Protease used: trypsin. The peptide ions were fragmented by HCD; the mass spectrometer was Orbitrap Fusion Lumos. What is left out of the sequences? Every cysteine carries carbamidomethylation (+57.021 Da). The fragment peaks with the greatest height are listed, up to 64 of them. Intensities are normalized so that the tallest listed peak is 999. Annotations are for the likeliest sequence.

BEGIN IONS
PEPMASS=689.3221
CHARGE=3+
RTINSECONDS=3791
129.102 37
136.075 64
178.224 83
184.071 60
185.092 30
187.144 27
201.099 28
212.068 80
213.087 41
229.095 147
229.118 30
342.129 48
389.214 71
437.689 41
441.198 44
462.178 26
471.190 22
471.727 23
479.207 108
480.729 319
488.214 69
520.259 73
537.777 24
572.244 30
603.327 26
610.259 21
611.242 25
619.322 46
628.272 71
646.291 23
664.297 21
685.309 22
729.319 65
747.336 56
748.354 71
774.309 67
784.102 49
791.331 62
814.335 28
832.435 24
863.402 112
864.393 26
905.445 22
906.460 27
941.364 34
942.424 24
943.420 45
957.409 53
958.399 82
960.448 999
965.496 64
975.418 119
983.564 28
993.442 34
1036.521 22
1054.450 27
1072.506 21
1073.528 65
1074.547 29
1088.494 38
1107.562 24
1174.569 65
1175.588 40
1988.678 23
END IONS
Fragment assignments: y3 +NQK at 389.214, y4 +M at 520.259, y5 +V at 619.322, y6 +E at 748.354, y7 +D at 863.402, y8 +P at 960.448, y8++ at 480.729, y9 +L at 1073.528, y10 +T at 1174.569, b2 +NN at 229.095, b6 at 628.272, b7 +Y at 791.331, b9 +TT at 993.442, y1-H2O at 129.102, y8-H2O at 942.424, y8-NH3 at 943.420, y8-H2O++ at 471.727, b2-NH3 at 212.068, b6-H2O at 610.259, b6-NH3 at 611.242, b7-NH3 at 774.309, b9-H2O at 975.418, b10-H2O at 1088.494, a2 at 201.099, int(PS) at 185.092, int(PD) at 213.087, int(EV) at 229.118, int(PDE) at 342.129, int(PDEV) at 441.198, int(PDEVM) at 572.244, int(PSTNYT) at 664.297, Imm-Y at 136.075
Hits:
1. NNPSTNYTTLPDEVMNQK, probability 0.99
Calculated mass: 2064.9422 Da; Precursor error: +1.1 ppm; Cleavages seen: 11 of 17; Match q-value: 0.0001; Neutral mass: 2064.944 Da; Residues whose order the peaks leave open: P3-N6, N16-K18